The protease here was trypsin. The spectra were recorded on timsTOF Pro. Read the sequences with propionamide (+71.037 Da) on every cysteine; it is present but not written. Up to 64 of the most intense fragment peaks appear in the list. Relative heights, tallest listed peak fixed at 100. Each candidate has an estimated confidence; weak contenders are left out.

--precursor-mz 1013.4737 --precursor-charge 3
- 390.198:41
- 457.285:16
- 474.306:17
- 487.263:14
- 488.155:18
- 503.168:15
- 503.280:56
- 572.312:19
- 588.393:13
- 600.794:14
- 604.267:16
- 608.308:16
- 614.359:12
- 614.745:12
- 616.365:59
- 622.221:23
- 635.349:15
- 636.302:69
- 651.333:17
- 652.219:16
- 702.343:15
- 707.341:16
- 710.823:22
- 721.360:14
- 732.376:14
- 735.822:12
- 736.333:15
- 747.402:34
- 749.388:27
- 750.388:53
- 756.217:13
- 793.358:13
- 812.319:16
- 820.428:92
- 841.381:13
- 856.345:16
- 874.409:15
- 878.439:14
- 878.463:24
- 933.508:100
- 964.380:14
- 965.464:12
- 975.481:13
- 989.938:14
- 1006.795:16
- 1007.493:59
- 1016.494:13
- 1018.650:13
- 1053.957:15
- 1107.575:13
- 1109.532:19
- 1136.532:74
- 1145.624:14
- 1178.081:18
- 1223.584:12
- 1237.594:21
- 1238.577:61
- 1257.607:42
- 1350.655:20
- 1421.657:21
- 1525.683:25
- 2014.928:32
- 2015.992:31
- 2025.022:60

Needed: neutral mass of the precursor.
(m/z − 1.00728) × 3 = 3037.399 Da.

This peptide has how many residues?
It has 24 residues.

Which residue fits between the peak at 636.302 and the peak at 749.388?
The distance between the peaks is 113.086, which fits the residue mass of leucine or isoleucine (L/I), 113.084.

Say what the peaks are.
ion	m/z
y3	390.198
y4	503.280
a5	608.308
y5	616.365
b5	636.302
y6	747.402
b6	749.388
b7	820.428
b8	933.508
y8	1007.493
b9	1107.575
y9	1136.532
y10	1237.594
y11	1350.655
b12	1525.683

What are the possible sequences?
LVMEYLAICDECYITEMEMLLNEK
Chance of being right: 98%

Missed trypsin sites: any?
It has none.

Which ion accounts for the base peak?
Peak m/z 933.508 -> b8: the first 8 residues (LVMEYLAI), charge 1+.

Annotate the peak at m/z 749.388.
m/z 749.388 corresponds to b6, i.e. the first 6 residues (LVMEYL), charge 1+.

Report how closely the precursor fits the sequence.
The calculated m/z is 1013.4695, so the error is +4.1 ppm.